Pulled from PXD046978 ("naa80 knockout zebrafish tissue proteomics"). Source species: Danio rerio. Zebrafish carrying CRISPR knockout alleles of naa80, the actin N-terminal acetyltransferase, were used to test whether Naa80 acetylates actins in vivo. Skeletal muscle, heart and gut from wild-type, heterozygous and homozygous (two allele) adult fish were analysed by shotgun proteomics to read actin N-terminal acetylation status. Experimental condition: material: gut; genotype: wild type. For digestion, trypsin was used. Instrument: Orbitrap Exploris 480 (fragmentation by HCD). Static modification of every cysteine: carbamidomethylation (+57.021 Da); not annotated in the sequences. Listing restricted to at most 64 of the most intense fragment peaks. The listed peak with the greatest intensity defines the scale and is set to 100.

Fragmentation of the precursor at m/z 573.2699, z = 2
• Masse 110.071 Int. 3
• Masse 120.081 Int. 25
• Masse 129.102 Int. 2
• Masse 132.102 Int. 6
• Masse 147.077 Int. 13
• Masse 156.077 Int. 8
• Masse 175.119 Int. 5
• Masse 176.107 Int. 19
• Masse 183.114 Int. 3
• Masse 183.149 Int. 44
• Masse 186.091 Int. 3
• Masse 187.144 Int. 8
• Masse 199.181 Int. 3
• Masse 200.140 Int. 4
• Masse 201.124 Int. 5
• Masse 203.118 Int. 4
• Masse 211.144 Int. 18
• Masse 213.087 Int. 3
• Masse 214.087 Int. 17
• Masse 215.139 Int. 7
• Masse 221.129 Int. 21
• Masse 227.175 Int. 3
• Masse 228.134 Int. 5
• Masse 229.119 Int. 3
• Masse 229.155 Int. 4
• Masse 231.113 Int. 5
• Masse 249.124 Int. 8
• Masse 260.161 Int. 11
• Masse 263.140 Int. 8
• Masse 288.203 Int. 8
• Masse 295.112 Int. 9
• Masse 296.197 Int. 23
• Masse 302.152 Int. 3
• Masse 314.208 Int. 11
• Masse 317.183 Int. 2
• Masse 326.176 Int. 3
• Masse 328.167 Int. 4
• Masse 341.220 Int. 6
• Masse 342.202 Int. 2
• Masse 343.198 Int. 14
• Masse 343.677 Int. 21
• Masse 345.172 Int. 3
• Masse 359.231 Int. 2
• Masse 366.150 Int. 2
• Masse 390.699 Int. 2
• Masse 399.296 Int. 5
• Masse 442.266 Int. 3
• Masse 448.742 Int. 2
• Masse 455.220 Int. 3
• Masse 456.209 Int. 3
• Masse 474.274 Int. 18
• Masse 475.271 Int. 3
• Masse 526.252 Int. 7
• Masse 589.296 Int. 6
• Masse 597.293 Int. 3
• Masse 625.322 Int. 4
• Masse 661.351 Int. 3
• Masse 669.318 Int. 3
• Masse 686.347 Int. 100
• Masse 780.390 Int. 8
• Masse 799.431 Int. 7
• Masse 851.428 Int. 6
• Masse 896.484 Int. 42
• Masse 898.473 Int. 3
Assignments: 110.07 (imm. H), 120.08 (imm. F), 156.08 (y1), 231.11 (b2-CH4SO), 295.11 (b2), 302.15 (b3-CH4SO), 366.15 (b3), 390.70 (y7^2), 455.22 (y4), 780.39 (y7), 851.43 (y8)
Peptide candidates:
#1 FM(+15.99)APDIEAVH | 55%
#2 another sequence or form | 45%
Neutral mass: 1144.525 Da